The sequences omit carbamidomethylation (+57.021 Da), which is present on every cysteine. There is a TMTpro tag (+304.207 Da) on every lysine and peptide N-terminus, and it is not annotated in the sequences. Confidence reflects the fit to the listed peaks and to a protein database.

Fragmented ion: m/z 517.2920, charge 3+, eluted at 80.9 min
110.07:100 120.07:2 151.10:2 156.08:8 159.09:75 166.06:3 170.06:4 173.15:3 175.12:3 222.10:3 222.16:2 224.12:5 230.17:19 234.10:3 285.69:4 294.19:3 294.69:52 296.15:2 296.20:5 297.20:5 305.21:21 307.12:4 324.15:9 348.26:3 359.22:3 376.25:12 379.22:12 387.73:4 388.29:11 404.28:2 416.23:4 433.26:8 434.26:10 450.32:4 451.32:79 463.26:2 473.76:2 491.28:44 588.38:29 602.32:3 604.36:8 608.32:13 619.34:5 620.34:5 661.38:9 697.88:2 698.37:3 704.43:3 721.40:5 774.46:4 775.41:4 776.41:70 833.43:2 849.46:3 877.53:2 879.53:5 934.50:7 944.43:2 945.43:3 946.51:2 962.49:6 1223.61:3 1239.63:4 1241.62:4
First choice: ADLGDWHK (prob. 0.99)
Mass error: -0.3 ppm; Matched intensity: 74%; Bonds covered: 7 of 7; Source protein: Titin (TTN, Q8WZ42); Position in protein: 29222-29229; Residues whose order the peaks leave open: none
Interpreted peaks: 110.07 -> imm H, 159.09 -> imm W, 294.69 -> y(2)^2+, 296.15 -> int. WH-CO, 305.21 -> whole tag, 324.15 -> int. WH, 348.26 -> a(1), 376.25 -> b(1), 379.22 -> y(3)-NH3^2+, 387.73 -> y(3)^2+, 451.32 -> y(1), 473.76 -> y(5)^2+, 491.28 -> b(2), 588.38 -> y(2), 604.36 -> b(3), 661.38 -> b(4), 774.46 -> y(3), 776.41 -> b(5), 934.50 -> a(6), 946.51 -> y(5), 962.49 -> b(6)

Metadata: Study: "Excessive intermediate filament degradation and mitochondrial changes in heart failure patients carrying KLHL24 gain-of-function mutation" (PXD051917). Source species: Homo sapiens. The proteins underwent trypsin digestion. Fragmentation was carried out by HCD, with Orbitrap Exploris 480 as the instrument.